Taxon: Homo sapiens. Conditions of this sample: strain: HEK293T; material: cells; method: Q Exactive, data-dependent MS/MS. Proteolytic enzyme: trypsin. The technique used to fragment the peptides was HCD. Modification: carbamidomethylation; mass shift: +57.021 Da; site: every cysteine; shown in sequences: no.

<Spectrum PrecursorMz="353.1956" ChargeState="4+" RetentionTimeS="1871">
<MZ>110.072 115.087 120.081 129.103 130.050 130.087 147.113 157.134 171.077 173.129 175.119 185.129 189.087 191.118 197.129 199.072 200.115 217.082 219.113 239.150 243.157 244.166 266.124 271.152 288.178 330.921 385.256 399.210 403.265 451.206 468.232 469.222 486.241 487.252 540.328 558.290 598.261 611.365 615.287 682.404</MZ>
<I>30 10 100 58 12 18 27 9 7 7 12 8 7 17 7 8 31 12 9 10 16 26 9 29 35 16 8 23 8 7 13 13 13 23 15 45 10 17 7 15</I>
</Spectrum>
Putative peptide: [Carbamyl]-RAQSELAAHQKK
Match confidence: 99%
Modified residues: carbamylation on the N-terminus
Chemical formula: C58H100N22O19
Calculated mass: 1408.7535 Da
Mass error: -0.2 ppm
Share of listed intensity explained: 47%
Source protein: Proteasome subunit alpha type-1 (PSMA1, P25786)
Assignments: 147.113 y1, 403.265 y3, 540.328 y4, 611.365 y5, 682.404 y6, 200.115 b1, 271.152 b2, 399.210 b3, 486.241 b4, 615.287 b5, 129.103 y1-H2O, 130.087 y1-NH3, 385.256 y3-H2O, 468.232 b4-H2O, 469.222 b4-NH3, 598.261 b5-NH3, 243.157 a2, 110.072 H immonium